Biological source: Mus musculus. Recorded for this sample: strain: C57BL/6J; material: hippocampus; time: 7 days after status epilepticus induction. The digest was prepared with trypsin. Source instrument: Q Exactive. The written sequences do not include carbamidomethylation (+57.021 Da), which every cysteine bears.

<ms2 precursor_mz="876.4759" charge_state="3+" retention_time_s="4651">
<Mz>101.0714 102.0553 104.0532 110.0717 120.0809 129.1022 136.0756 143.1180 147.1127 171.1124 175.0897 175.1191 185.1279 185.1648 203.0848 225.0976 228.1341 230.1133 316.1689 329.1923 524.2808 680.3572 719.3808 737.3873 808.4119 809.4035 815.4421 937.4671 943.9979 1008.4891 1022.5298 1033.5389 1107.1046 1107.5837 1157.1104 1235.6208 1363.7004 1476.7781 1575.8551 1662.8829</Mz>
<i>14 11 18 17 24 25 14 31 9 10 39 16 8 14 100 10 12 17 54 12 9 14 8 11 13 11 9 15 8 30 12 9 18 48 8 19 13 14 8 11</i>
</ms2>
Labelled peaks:
mz,ion
175.1191,y1+ +R
680.3572,y5+
808.4119,y6+ +Q
937.4671,y7+ +E
1008.4891,y8+ +A
1235.6208,y10+ +QV
1363.7004,y11+ +K
1476.7781,y12+ +L
1575.8551,y13+ +V
1662.8829,y14+ +S
943.9979,y16++ +SH
1107.1046,y20++
203.0848,b2+ +MA
316.1689,b3+ +L
175.0897,a2+
143.1180,internal GL-CO
171.1124,internal GL
185.1279,internal AL
225.0976,internal SH
228.1341,internal QV
101.0714,immonium Q
102.0553,immonium E
104.0532,immonium M
110.0717,immonium H
120.0809,immonium F
Call: MALVGLGVSHSVLKQVAEQFLNMR
Estimated probability: 0.99
Other possibilities: n/a
Mass error: -1.1 ppm; Intensity explained: 71%; Protein match: Cytochrome b-c1 complex subunit 2, mitochondrial (Uqcrc2, Q9DB77); Neutral mass: 2626.406 Da; Stretches of unproven order: M1-A2, G5-V8, S9-H10, Q15-V16, F20-M23